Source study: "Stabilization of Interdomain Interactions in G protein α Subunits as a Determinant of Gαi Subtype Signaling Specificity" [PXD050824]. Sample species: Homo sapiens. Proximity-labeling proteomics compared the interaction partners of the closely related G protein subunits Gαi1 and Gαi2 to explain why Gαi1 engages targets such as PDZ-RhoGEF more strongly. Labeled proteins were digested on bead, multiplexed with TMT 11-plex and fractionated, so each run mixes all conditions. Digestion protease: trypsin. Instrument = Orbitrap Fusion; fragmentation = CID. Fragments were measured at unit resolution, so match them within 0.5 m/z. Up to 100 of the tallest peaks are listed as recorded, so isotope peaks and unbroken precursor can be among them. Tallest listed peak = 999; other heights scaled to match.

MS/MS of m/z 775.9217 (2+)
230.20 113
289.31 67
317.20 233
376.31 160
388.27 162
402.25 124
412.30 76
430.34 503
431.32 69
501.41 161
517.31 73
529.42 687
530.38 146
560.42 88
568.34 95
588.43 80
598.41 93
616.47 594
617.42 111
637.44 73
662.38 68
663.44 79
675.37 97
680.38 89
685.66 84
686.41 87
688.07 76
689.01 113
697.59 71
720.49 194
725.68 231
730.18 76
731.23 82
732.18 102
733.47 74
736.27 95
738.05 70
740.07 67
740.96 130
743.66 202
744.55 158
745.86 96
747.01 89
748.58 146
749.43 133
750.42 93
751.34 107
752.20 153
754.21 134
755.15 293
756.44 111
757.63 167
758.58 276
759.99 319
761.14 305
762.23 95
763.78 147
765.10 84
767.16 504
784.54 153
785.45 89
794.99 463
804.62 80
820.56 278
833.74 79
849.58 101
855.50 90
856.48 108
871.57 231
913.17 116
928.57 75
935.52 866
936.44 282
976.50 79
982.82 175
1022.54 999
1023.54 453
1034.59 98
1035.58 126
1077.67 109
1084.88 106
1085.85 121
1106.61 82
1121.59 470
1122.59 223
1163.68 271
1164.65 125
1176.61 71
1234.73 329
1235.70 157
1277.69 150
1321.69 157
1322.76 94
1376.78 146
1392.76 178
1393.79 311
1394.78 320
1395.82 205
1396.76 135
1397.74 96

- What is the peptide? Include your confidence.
  1. [+229.1629]-SLVSPASYENVR, 0.99

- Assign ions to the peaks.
  289.31	a1
317.20	b1
388.27	y3
402.25	a2
412.30	b2-H2O
430.34	b2
431.32	b2 isotope
501.41	a3
517.31	y4
529.42	b3
530.38	b3 isotope
588.43	a4
598.41	b4-H2O
616.47	b4
617.42	b4 isotope
662.38	y5-H2O
663.44	y5-NH3
680.38	y5
767.16	precursor-H2O^2
784.54	b6
785.45	b6 isotope
871.57	b7
935.52	y8
936.44	y8 isotope
1022.54	y9
1023.54	y9 isotope
1034.59	b8
1121.59	y10
1122.59	y10 isotope
1163.68	b9
1164.65	b9 isotope
1234.73	y11
1235.70	y11 isotope
1277.69	b10
1376.78	b11

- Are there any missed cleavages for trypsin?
  It has none.

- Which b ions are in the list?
  b1, b2, b3, b4, b6, b7, b8, b9, b10 and b11.